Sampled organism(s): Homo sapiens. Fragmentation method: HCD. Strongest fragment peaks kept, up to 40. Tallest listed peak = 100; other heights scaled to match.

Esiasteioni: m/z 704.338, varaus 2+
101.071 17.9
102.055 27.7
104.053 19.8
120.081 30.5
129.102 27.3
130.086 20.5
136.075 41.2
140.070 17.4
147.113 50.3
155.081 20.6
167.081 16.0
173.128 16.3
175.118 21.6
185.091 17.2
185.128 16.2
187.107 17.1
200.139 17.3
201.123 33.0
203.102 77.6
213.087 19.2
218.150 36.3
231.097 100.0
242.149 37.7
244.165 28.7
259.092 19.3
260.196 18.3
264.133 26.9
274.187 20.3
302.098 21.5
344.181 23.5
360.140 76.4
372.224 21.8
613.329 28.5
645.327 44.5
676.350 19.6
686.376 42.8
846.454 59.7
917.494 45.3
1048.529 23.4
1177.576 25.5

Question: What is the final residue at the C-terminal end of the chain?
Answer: The residue is lysine (K).

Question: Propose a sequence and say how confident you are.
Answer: TEEMAGLDETIAK (confident)

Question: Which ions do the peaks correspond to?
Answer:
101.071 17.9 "none"
102.055 27.7 "immonium E"
104.053 19.8 "immonium M"
120.081 30.5 "none"
129.102 27.3 "y1-18"
130.086 20.5 "y1-17"
136.075 41.2 "none"
140.070 17.4 "none"
147.113 50.3 "y1"
155.081 20.6 "none"
167.081 16.0 "none"
173.128 16.3 "none"
175.118 21.6 "none"
185.091 17.2 "none"
185.128 16.2 "IA internal"
187.107 17.1 "none"
200.139 17.3 "y2-18"
201.123 33.0 "y2-17"
203.102 77.6 "a2"
213.087 19.2 "b2-18"
218.150 36.3 "y2"
231.097 100.0 "b2"
242.149 37.7 "AGL internal"
244.165 28.7 "none"
259.092 19.3 "EE internal"
260.196 18.3 "none"
264.133 26.9 "none"
274.187 20.3 "none"
302.098 21.5 "none"
344.181 23.5 "ETI internal"
360.140 76.4 "b3"
372.224 21.8 "none"
613.329 28.5 "none"
645.327 44.5 "none"
676.350 19.6 "y6"
686.376 42.8 "none"
846.454 59.7 "y8"
917.494 45.3 "y9"
1048.529 23.4 "y10"
1177.576 25.5 "y11"

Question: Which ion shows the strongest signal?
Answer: m/z 231.097: b2, the first 2 residues (TE), charge 1+.

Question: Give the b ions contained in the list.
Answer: b2 and b3.

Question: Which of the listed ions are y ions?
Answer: y1, y2, y6, y8, y9, y10 and y11.

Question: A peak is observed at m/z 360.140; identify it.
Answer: The m/z 360.140 peak is b3, meaning the first 3 residues (TEE), charge 1+.